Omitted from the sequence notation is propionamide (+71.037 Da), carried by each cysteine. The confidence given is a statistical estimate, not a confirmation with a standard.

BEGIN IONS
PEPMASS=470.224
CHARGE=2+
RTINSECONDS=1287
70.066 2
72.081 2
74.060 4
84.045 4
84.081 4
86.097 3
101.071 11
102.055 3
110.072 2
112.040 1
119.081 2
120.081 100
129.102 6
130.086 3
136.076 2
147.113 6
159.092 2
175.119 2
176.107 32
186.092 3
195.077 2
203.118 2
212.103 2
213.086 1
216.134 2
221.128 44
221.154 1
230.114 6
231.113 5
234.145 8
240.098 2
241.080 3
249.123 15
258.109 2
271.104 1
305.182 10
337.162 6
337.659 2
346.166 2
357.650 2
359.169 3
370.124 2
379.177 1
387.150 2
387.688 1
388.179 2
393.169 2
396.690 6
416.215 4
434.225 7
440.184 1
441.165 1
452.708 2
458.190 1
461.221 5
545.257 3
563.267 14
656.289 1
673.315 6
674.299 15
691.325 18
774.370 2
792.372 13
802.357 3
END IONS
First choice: FTQEEASK
Confidence: secure, 99%
Explained intensity: 81%
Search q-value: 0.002
Protein's organism: Bos taurus
Order taken from the database: none
Explained peaks:
immonium T	74.060
immonium E-H2O	84.045
immonium K-NH3	84.081
immonium Q	101.071
immonium E	102.055
immonium F	120.081
y1-H2O	129.102
y1-NH3	130.086
y1	147.113
internal TQ-H2O	212.103
y2-H2O	216.134
a2	221.128
internal TQ	230.114
b2-H2O	231.113
y2	234.145
internal QE-H2O	240.098
b2	249.123
internal QE	258.109
y3	305.182
y6-H2O(2+)	337.162
y6(2+)	346.166
b3-H2O	359.169
internal QEE	387.150
y7-H2O(2+)	387.688
y7-NH3(2+)	388.179
y7(2+)	396.690
y4-H2O	416.215
y4	434.225
internal QEEA	458.190
p-H2O(2+)	461.221
y5-H2O	545.257
y5	563.267
y6-H2O	673.315
y6-NH3	674.299
y6	691.325
y7-H2O	774.370
y7	792.372

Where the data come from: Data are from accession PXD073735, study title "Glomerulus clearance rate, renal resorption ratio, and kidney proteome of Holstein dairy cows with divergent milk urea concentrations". The sample analysed here came from Bos taurus. Sample details: strain: German Holstein; material: kidney cortex and medulla; medium: total mixed ration, 15% crude protein. The enzyme used for digestion was trypsin. Which instrument? Q Exactive HF.